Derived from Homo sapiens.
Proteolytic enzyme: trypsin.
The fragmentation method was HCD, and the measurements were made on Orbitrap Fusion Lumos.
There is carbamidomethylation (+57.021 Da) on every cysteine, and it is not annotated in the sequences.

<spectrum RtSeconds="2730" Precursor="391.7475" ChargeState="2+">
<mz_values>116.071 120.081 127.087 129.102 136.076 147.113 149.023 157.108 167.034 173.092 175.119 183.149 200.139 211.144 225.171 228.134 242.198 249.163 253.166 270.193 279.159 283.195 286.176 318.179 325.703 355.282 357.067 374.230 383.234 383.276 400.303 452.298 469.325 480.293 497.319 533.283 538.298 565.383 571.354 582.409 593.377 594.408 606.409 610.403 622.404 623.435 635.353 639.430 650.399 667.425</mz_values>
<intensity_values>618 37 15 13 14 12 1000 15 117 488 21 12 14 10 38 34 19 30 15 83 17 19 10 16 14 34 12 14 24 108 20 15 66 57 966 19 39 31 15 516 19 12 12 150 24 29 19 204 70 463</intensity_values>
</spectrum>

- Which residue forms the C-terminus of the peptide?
  Proline (P)

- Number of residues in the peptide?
  The peptide is 7 residues long.

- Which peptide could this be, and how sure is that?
  RIINLGP
Estimated confidence: 0.95

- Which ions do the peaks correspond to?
  y1: 116.071
y2: 173.092
y3: 286.176
b2: 270.193
b3: 383.276
b4: 497.319
b4²⁺: 249.163
b5: 610.403
b6: 667.425
b2-NH3: 253.166
b4-NH3: 480.293
b5-NH3: 593.377
b6-NH3: 650.399
b6-NH3²⁺: 325.703
a2: 242.198
a3: 355.282
a4: 469.325
a5: 582.409
a6: 639.430
precursor-NH3²⁺: 383.234
int IN-CO: 200.139
int IN: 228.134

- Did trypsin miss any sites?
  1, located after R1.

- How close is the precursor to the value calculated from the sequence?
  From the calculated m/z, 391.7478, an error of -0.7 ppm follows.

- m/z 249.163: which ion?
  The signal at m/z 249.163 corresponds to b4²⁺, namely the first 4 residues (RIIN), charge 2+.